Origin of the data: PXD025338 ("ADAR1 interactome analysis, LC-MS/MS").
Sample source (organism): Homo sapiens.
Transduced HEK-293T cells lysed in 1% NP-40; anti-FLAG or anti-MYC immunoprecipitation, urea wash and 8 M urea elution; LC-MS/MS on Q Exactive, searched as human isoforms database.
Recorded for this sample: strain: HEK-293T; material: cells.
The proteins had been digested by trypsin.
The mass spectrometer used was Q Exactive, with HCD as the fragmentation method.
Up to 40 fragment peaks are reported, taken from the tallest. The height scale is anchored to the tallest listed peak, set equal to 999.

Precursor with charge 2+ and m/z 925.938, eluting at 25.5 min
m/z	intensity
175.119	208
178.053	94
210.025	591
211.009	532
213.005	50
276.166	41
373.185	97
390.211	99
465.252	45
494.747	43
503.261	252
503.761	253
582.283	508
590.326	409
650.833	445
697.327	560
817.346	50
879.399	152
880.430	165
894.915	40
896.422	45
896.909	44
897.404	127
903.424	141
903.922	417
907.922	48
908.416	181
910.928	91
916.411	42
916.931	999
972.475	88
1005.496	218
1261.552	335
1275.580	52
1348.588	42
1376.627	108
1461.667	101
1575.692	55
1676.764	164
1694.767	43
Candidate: ISQETEQRC[Carbamidomethyl]ESLNTR (prob. 0.99)
Theoretical neutral mass: 1849.8588 Da
Cleavages seen: 8 of 14
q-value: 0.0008
From protein: Kinesin-like protein KIF11 (KIF11, P52732)
Position in protein: 811-825
Precursor neutral mass: 1849.861 Da
Assignments: 175.119 y1, 276.166 y2, 373.185 y3-NH3, 390.211 y3, 582.283 y9++, 590.326 y5, 697.327 y11++, 879.399 y7, 916.931 parent-H2O++, 972.475 b8, 1261.552 b10, 1275.580 y10-NH3, 1348.588 b11, 1376.627 y11-NH3, 1461.667 b12, 1575.692 b13, 1676.764 b14